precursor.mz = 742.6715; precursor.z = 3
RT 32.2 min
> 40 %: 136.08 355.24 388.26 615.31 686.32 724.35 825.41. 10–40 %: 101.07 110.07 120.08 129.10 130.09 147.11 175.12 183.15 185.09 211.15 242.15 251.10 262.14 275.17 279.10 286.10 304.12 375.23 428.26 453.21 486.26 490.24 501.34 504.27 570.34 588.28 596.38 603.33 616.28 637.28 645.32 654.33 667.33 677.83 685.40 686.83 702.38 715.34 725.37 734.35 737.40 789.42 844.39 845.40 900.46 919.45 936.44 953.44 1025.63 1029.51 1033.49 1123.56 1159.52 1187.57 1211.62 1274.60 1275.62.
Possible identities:
1) YDLSHVESNNNQTGYEIDK - 99%
PTMs: none
Elemental formula: C94H140N26O37
Calculated mass: 2224.9873 Da
Error: +2.4 ppm
Share of listed intensity explained: 40%
Cleavages seen: 13 of 18
Source protein: Putative mitochondrial translation system component PET127 (PET127, P32606)
Location: 402-420
Taxon: Saccharomyces cerevisiae
Residues the ladder does not order: Y1-D2, L3-H5, S8-N10
Assignments:
ion	m/z
y1	147.11
y2	262.14
y3	375.23
y4	504.27
y5	667.33
y6	724.35
y7	825.41
y8	953.44
b2	279.10
b5	616.28
b6	715.34
b7	844.39
b10	1159.52
b11^2	637.28
y1-18	129.10
y1-17	130.09
y4-18	486.26
y8-17	936.44
a2	251.10
a5	588.28
int. DLSH	453.21
Q immonium	101.07
H immonium	110.07
Y immonium	136.08

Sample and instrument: The biological material was derived from Saccharomyces cerevisiae. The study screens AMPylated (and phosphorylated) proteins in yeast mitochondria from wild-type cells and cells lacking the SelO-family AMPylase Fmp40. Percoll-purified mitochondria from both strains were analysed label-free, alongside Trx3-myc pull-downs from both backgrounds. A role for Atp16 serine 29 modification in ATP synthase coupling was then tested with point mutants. Experimental condition: material: mitochondria; genotype: fmp40 deletion; method: Orbitrap Exploris 480, DDA positive mode. Protein cleavage by trypsin. Peptide fragmentation: HCD.